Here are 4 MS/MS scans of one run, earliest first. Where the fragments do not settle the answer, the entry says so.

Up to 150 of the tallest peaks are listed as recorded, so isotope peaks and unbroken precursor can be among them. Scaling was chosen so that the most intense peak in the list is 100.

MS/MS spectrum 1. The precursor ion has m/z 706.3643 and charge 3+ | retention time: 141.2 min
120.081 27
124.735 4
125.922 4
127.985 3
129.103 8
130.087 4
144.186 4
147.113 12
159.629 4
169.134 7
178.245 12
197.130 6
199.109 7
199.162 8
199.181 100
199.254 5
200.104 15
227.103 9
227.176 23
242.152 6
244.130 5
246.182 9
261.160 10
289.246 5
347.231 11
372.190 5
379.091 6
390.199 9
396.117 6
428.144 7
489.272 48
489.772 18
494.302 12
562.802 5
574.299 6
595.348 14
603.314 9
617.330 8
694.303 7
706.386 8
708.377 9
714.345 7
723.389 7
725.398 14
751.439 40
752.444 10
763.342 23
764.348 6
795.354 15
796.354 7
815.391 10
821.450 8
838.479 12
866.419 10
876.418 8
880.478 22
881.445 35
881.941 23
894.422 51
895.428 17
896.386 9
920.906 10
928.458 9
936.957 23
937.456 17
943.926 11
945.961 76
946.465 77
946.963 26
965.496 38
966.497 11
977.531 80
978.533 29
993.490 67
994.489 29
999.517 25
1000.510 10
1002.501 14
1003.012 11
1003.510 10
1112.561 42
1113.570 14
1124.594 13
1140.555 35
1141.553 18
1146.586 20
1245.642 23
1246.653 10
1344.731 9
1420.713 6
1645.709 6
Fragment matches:
y1 +K	147.113
y2 +V	246.182
y3 +T	347.231
y4 +F	494.302
y5 +T	595.348
y7 +GV	751.439
y8 +E	880.478
y9 +P	977.531
y9 2+	489.272
y10 +F	1124.594
y10 2+	562.802
y16 2+	881.445
y17 2+ +E	945.961
y18 2+ +I	1002.501
b2 +LI	227.176
b6	694.303
b7 +T	795.354
b8 +V	894.422
b9 +V	993.490
b10 +F	1140.555
y1-H2O	129.103
y1-NH3	130.087
y17-H2O 2+	936.957
b8-H2O	876.418
a2	199.181
a9	965.496
a10	1112.561
int PE-CO	199.109
int PE	227.103
immonium F	120.081
y9 2+ 13C	489.772
y7 13C	752.444
b7 13C	796.354
y16 2+ 13C	881.941
b8 13C	895.428
y17-H2O 2+ 13C	937.456
y17 2+ 13C	946.465
y17 2+ 13C2	946.963
a9 13C	966.497
y9 13C	978.533
b9 13C	994.489
a10 13C	1113.570
b10 13C	1141.553
Proposed sequence: LIESNDTVVFPEGVTFTVK + a sodium ion in place of a proton (+21.982 Da) (site open)
Conf.: 0.90
Taxon: Caenorhabditis elegans

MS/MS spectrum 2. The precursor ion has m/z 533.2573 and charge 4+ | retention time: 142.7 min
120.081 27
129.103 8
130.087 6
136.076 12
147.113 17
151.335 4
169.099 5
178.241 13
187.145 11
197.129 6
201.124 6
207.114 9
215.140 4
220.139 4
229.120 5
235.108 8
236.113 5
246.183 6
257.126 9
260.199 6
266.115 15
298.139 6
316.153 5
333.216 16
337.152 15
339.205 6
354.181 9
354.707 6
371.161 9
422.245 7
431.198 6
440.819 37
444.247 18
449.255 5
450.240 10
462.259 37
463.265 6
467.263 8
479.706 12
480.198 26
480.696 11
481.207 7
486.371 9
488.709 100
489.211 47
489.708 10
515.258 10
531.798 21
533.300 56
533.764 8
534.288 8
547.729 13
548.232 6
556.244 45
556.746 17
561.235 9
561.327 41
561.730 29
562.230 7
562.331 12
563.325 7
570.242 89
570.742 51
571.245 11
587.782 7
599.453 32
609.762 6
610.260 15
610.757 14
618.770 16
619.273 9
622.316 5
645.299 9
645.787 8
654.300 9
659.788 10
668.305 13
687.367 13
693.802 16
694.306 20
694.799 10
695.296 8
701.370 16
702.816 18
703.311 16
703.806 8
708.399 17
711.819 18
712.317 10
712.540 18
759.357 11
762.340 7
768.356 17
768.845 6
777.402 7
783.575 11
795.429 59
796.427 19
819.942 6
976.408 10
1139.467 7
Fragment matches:
y1 +K	147.113
y2 +V	246.183
y3 +S	333.216
y4 +E	462.259
y5 +V	561.327
y6 2+ +F	354.707
y7 +S	795.429
y12 2+	711.819
y13 2+ +L	768.356
b2 +QQ	257.126
b3 +P	354.181
b4 +L	467.263
b6 +QL	708.399
b8 +D(ca)D	976.408
b9 +Y	1139.467
y1-H2O	129.103
y1-NH3	130.087
y4-H2O	444.247
y12-H2O 2+	702.816
y13-H2O 2+	759.357
b3-NH3	337.152
b4-H2O	449.255
b4-NH3	450.240
int VES-H2O	298.139
int VES	316.153
int QPL	339.205
immonium F	120.081
immonium Y	136.076
y4 13C	463.265
y5 13C	562.331
y12-H2O 2+ 13C	703.311
y12 2+ 13C	712.317
y7 13C	796.427
Proposed sequence: QQPLQLDDYPVSFVESVK with a calcium ion in place of two protons (+37.947 Da) (unlocalised)
Conf.: 0.90
Taxon: Caenorhabditis elegans

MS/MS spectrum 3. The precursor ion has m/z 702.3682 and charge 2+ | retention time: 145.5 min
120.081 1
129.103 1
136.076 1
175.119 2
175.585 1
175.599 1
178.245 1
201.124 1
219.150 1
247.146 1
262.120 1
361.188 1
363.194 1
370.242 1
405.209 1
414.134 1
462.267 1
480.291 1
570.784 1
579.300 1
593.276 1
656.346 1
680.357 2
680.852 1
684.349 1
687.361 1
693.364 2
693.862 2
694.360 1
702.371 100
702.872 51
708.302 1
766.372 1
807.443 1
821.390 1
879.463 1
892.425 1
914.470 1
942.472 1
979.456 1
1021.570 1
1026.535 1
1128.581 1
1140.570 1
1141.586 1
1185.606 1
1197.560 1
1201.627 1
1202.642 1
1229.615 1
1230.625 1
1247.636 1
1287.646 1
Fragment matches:
y1 +R	175.119
y3 +ST	363.194
y4 +V	462.267
y10 2+	579.300
b2 +VF	247.146
b3 +N	361.188
b8	942.472
b10 +VS	1128.581
b11 +T	1229.615
y7-NH3	766.372
y8-NH3	879.463
y9-NH3	1026.535
y10-NH3	1140.570
y10-NH3 2+	570.784
y11-NH3	1287.646
a2	219.150
a8	914.470
a11	1201.627
prec-H2O 2+	693.364
prec 2+	702.371
int FN	262.120
immonium F	120.081
prec-H2O 2+ 13C	693.862
prec-H2O 2+ 13C2	694.360
prec 2+ 13C	702.872
b11 13C	1230.625
Proposed sequence: VFNFLGLEVSTR plus a sodium ion in place of a proton (+21.982 Da), site not determined
Conf.: 0.90

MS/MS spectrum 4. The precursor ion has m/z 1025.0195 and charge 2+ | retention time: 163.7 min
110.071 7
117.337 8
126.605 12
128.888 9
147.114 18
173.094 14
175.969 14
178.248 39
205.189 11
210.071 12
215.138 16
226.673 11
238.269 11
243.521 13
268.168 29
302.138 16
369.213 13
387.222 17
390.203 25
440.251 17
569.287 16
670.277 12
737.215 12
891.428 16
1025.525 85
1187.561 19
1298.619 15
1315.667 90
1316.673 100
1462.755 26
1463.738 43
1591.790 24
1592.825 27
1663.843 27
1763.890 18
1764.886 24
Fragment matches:
y1 +K	147.114
y11	1315.667
y12 +F	1462.755
y13 +E	1591.790
y15 +TA	1763.890
b2 +AT	173.094
b4 +IT	387.222
y5-NH3	670.277
y11-NH3	1298.619
b3-H2O	268.168
b4-H2O	369.213
b5-H2O	440.251
b6-H2O	569.287
int TAE	302.138
y11 13C	1316.673
y15 13C	1764.886
Proposed sequence: ATITAEFPILTGFFQNEK, carrying a sodium ion in place of a proton (+21.982 Da) at an undetermined site
Conf.: 0.40

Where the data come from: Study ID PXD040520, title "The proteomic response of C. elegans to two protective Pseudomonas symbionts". Origin (species): Caenorhabditis elegans. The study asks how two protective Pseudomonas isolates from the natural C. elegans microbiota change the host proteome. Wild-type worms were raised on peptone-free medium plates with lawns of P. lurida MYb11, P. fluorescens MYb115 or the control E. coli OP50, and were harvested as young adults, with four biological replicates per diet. About 1,500 worms per replicate were lysed with SDS/guanidinium buffer, sonicated with glass beads, reduced, alkylated and digested by SP3. Label-free DDA HCD nanoLC-MS/MS used a 2 h gradient on a 50 cm C18 column with an Orbitrap Fusion Lumos. Experimental condition: material: whole body; genotype: wild type; treatment: Pseudomonas lurida MYb11; time: 12 h post L4 (young adult); medium: peptone-free medium plates. Digestion protease: trypsin. Acquisition details: instrument Orbitrap Fusion Lumos, fragmentation HCD.